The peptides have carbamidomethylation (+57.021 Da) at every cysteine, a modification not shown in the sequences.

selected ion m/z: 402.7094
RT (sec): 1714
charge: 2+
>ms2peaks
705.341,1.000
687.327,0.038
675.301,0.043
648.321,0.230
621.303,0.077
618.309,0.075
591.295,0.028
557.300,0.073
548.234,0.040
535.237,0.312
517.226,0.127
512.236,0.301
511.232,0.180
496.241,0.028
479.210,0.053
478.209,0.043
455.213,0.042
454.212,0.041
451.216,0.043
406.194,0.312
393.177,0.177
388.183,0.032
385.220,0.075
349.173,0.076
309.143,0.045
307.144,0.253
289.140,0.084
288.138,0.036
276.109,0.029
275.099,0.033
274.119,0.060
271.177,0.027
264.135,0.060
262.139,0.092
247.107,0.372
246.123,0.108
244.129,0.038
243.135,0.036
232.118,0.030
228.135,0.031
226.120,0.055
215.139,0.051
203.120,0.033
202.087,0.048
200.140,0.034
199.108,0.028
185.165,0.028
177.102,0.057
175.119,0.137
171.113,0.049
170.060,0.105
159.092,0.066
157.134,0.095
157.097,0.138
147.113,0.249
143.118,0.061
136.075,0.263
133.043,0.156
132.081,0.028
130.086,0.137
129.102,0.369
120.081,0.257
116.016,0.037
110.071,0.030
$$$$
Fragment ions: y(1) +K (147.113) | y(2) +D (262.139) | y(3) +S (349.173) | y(4) +G (406.194) | y(5) +E (535.237) | y(6) +L (648.321) | y(7) +G (705.341) | b(2) +VG (157.097) | y(1)-NH3 (130.086) | y(2)-H2O (244.129) | y(4)-H2O (388.183) | y(5)-H2O (517.226) | y(7)-H2O (687.327) | a(2) (129.102) | internal GL-CO (143.118) | internal GL (171.113) | internal LE-CO (215.139) | internal LE (243.135)
Plausible peptides:
1. VGLEGSDK [99%]
Modifications: none; Calculated monoisotopic mass: 803.4025 Da; Intensity explained: 46%; Cleavages seen: 7 of 7; Peptide ends: one end was not made by the enzyme; Residues whose order the peaks leave open: none

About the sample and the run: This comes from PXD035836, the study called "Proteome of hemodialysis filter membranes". The sample is from Homo sapiens. The proteins underwent trypsin digestion. MS2 fragmentation method: HCD.